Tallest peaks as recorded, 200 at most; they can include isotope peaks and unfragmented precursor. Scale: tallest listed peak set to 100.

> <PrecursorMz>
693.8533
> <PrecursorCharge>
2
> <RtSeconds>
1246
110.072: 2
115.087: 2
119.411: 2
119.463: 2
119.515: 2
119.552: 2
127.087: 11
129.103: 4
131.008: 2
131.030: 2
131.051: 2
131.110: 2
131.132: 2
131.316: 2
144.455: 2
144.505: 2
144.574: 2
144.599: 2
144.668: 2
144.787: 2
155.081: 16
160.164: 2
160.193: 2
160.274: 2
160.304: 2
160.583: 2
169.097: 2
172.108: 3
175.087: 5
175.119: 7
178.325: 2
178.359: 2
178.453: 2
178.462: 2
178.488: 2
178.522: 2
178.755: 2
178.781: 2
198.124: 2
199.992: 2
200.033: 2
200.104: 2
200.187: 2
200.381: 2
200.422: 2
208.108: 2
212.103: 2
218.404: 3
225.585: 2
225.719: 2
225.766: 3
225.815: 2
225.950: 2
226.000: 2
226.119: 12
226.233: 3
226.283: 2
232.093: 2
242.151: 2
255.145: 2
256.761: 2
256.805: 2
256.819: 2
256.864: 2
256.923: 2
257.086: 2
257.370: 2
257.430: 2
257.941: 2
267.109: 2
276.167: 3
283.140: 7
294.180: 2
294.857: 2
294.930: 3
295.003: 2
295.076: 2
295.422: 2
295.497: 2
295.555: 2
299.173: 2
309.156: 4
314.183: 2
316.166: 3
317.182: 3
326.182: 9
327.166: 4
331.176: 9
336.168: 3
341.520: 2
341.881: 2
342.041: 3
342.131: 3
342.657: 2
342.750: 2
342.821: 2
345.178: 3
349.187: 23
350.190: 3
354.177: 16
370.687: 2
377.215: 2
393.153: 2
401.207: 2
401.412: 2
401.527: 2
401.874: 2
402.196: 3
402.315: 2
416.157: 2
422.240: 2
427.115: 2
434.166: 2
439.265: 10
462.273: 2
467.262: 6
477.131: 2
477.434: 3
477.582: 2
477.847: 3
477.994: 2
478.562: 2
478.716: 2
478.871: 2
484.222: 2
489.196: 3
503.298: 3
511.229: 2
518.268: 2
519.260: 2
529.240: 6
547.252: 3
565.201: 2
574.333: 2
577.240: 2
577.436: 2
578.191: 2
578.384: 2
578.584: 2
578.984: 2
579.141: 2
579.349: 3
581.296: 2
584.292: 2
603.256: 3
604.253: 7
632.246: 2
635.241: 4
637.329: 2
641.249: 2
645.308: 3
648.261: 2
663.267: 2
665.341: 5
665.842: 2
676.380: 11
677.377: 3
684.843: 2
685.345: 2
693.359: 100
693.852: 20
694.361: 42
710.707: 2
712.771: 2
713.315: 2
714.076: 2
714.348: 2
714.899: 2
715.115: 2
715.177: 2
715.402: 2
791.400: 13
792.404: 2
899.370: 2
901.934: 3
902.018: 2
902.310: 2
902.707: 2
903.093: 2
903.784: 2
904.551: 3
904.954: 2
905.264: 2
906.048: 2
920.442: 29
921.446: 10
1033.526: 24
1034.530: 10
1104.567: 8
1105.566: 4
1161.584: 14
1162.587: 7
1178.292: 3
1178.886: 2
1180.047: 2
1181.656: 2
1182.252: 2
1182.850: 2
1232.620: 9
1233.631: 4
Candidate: GPAGAIEDGK(+114.04)TTR
How sure: 0.99
Alternatives: none
Explained intensity: 36%
Backbone bonds with an ion: 11 of 12
From protein: Abc transporter (A0A0F7SPL0)
Location: 854-866
Organism: Phaffia rhodozyma
Neutral mass: 1385.692 Da
Matched peaks: a2 127.09, b2 155.08, internal-PA 169.10, y1 175.12, a3 198.12, internal-AGA 200.10, b3-H2O 208.11, b3 226.12, internal-GAI 242.15, a4 255.15, y2 276.17, b4 283.14, a5 326.18, b5-H2O 336.17, b5 354.18, y3 377.22, a6 439.27, b6 467.26, y10++ 581.30, y12++ 665.34, y12++ isotope 665.84, y5 676.38, y5 isotope 677.38, precursor-H2O++ 684.84, precursor-NH3++ 685.35, precursor++ 693.85, y6 791.40, y6 isotope 792.40, y7 920.44, y7 isotope 921.45, y8 1033.53, y8 isotope 1034.53, y9 1104.57, y9 isotope 1105.57, y10 1161.58, y10 isotope 1162.59, y11 1232.62, y11 isotope 1233.63

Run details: This sample is of Phaffia rhodozyma origin. Recorded for this sample: strain: CBS 6938; genotype: wild type; material: cells; time: 12 h culture; extract: K-ε-GG ubiquitin remnant peptide enrichment. For digestion, trypsin was used. Precursors were fragmented using HCD; instrument: Q Exactive HF-X.